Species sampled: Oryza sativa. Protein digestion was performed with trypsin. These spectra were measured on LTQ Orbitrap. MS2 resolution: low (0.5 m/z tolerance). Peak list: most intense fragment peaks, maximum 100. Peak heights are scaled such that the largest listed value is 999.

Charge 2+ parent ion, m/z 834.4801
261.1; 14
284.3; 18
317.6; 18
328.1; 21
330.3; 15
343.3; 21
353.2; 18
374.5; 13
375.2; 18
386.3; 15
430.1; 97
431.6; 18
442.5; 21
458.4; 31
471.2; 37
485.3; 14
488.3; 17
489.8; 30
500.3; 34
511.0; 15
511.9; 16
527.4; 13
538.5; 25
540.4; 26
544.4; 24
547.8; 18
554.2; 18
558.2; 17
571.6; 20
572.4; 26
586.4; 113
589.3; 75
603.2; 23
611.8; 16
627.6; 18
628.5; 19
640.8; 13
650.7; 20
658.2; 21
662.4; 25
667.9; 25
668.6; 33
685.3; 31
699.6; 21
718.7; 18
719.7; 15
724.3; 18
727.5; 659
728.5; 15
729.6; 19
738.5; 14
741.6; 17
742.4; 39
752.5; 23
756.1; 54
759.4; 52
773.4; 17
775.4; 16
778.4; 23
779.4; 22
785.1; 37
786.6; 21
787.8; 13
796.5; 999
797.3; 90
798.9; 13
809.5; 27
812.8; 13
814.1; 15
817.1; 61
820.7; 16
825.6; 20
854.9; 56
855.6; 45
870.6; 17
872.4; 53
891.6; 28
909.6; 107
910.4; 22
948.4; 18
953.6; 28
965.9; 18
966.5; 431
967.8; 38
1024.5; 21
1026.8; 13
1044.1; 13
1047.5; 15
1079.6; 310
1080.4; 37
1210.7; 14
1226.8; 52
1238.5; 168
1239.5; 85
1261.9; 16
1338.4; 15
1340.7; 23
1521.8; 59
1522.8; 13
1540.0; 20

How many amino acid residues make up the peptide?
Residue count: 15.

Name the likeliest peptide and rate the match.
VDLNFLGLPLRPGEK 99%

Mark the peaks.
430.1 is y4, 586.4 is y5, 796.5 is y7, 909.6 is y8, 966.5 is y9, 1079.6 is y10, 540.4 is y10²⁺, 1226.8 is y11, 1340.7 is y12, 727.5 is y13²⁺, 785.1 is y14²⁺, 328.1 is b3, 589.3 is b5, 759.4 is b7, 872.4 is b8, 1521.8 is b14, 778.4 is y7-H2O, 891.6 is y8-H2O, 685.3 is b6-NH3, 742.4 is b7-NH3, 825.6 is precursor-H2O²⁺, 797.3 is y7 iso1, 910.4 is y8 iso1, 1080.4 is y10 iso1, 1522.8 is b14 iso1

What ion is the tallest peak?
For m/z 796.5, the assignment is y7: the last 7 residues (PLRPGEK), charge 1+.